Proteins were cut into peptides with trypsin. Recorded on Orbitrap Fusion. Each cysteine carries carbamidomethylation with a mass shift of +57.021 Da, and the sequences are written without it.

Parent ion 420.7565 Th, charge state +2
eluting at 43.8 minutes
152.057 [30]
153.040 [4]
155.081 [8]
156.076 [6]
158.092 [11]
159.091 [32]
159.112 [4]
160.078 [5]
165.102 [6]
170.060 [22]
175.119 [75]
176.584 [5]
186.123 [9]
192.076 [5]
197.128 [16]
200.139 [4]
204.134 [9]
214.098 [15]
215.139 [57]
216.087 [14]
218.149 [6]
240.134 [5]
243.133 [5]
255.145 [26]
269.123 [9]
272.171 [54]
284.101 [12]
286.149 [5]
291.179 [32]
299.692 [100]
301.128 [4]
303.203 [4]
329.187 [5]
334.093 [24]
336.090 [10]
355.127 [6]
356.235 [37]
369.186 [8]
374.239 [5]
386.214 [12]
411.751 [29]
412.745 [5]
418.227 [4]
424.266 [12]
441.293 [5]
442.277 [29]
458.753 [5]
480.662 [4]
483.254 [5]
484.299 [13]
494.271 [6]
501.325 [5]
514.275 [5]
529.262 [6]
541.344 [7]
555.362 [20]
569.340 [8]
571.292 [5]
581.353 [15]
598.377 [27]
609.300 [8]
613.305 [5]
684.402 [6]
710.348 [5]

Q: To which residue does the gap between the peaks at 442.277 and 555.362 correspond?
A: That is a gap of 113.085, so it matches leucine or isoleucine (L/I) (residue mass 113.084).

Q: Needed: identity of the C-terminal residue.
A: The residue is arginine (R).

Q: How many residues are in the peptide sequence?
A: Number of residues: 7.

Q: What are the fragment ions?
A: 175.119 [y1 +R], 272.171 [y2 +P], 442.277 [y4 +GI], 555.362 [y5 +I], 356.235 [y6²⁺ +R], 286.149 [b2 +ER], 569.340 [b5 +IGI], 158.092 [y1-NH3], 255.145 [y2-NH3], 424.266 [y4-H2O], 269.123 [b2-NH3], 541.344 [a5], 411.751 [prec-H2O²⁺]

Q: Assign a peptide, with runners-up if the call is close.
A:
- ERIGIPR (prob. 90%)

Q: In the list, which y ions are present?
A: y1, y2, y4, y5 and y6.

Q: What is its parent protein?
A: Molybdopterin synthase sulfur carrier subunit (moaD, Q5LMD0, Ruegeria pomeroyi), residues 11 to 17.